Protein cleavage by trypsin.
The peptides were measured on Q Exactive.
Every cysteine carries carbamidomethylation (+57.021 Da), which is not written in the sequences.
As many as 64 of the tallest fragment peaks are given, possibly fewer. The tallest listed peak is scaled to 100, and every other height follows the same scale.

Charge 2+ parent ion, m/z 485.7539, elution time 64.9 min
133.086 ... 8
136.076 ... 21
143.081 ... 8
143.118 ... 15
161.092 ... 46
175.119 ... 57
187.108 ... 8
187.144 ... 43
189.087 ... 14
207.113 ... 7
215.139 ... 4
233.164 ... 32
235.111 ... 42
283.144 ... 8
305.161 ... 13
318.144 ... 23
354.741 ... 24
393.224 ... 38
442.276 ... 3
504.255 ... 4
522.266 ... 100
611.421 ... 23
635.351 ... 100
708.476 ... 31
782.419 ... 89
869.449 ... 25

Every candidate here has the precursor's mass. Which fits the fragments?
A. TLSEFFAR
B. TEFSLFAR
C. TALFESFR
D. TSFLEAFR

D, that is, TSFLEAFR. The counts of b and y ions that match are 4 for A, 3 for B, 2 for C and 7 for D.

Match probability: 0.99
Peak annotations: 161.092 is a2, 175.119 is y1, 189.087 is b2, 305.161 is y2-NH3, 318.144 is b3-H2O, 393.224 is y3, 504.255 is y4-H2O, 522.266 is y4, 635.351 is y5, 782.419 is y6, 869.449 is y7